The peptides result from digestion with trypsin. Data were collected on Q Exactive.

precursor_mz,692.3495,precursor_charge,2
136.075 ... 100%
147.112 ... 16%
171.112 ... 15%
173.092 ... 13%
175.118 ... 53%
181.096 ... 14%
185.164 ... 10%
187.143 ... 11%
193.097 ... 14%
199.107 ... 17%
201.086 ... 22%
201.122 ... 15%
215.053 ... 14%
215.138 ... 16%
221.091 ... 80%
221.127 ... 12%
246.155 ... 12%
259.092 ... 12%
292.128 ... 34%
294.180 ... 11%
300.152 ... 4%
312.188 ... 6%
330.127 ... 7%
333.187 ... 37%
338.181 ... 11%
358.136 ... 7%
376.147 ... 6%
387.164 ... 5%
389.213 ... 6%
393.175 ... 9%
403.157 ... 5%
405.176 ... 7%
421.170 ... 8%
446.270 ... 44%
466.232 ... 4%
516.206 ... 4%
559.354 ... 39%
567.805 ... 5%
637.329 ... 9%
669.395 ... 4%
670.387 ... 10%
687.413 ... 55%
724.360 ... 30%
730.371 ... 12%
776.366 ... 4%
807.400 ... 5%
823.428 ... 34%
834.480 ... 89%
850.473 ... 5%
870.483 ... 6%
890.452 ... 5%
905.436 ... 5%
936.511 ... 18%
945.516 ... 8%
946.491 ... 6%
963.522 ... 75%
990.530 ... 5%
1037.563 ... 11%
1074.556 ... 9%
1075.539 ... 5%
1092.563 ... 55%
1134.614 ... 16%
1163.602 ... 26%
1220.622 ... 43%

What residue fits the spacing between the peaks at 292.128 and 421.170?
Gap 129.042: glutamate (E), residue mass 129.043.

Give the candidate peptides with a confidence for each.
YGAEEFQILSAR (confidence 0.99)

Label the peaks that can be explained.
136.075 [Y immonium] | 173.092 [internal AE-CO] | 175.118 [y1+] | 193.097 [a2+] | 201.086 [internal AE] | 201.122 [internal LS] | 221.091 [b2+] | 246.155 [y2+] | 259.092 [internal EE] | 292.128 [b3+] | 330.127 [internal AEE] | 333.187 [y3+] | 387.164 [internal EFQ-H2O] | 393.175 [a4+] | 403.157 [b4-H2O+] | 405.176 [internal EFQ] | 421.170 [b4+] | 446.270 [y4+] | 559.354 [y5+] | 669.395 [y6-H2O+] | 670.387 [y6-NH3+] | 687.413 [y6+] | 834.480 [y7+] | 945.516 [y8-H2O+] | 946.491 [y8-NH3+] | 963.522 [y8+] | 1074.556 [y9-H2O+] | 1075.539 [y9-NH3+] | 1092.563 [y9+] | 1163.602 [y10+] | 1220.622 [y11+]

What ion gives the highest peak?
m/z 136.075 is Y immonium: the immonium ion of tyrosine.

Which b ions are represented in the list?
b2, b3 and b4.

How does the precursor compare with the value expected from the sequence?
The theoretical m/z is 692.3488, which gives an error of +1.0 ppm.